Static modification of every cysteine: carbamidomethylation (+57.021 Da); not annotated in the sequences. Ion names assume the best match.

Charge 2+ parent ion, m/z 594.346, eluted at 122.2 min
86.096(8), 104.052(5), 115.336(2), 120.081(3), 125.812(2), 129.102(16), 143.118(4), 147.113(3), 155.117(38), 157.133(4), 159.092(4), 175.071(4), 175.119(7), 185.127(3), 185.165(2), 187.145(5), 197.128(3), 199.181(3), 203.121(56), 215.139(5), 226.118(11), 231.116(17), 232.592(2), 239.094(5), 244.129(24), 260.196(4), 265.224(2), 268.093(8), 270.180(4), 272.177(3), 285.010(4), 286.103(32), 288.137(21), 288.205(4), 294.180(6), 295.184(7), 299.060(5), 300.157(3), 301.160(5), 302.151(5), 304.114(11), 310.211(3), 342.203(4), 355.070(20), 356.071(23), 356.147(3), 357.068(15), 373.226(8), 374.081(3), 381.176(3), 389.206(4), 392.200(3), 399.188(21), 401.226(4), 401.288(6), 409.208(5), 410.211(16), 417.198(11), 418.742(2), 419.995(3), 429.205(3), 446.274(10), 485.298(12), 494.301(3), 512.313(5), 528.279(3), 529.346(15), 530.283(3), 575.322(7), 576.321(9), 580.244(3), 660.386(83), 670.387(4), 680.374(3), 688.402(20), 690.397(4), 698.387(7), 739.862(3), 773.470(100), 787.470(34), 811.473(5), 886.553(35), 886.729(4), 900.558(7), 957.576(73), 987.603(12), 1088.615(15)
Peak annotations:
mz,ion
147.113,y1 +K
260.196,y2 +I
446.274,y3 +W
575.322,y4 +E
688.402,y5 +L
787.470,y6 +V
900.558,y7 +L
957.576,y8 +G
1088.615,y9 +M
231.116,b2 +VM
288.137,b3 +G
129.102,y1-H2O
670.387,y5-H2O
203.121,a2
270.180,internal GLV
302.151,internal MGL
342.203,internal VLE
528.279,internal VLEW
86.096,imm. L/I
104.052,imm. M
159.092,imm. W
Plausible peptides: {"VMGLVLEWIK": 0.99}
Modified residues: none | Formula: C57H94N12O13S | Calculated mass: 1186.6784 Da | Intensity explained: 32% | Bond coverage: 9 of 9 | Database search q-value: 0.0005 | Neutral mass: 1186.677 Da | Termini: one end was not made by the enzyme | Residues whose order the peaks leave open: none

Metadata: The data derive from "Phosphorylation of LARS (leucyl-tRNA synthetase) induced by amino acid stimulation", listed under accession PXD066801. This sample is of Homo sapiens origin. The sample: strain: HEK293T; material: cells; genotype: overexpression of FLAG-tagged LARS; extract: anti-FLAG affinity purification, in-gel digest of LARS band. Peptides were produced with trypsin as the protease. Instrument | Orbitrap Eclipse.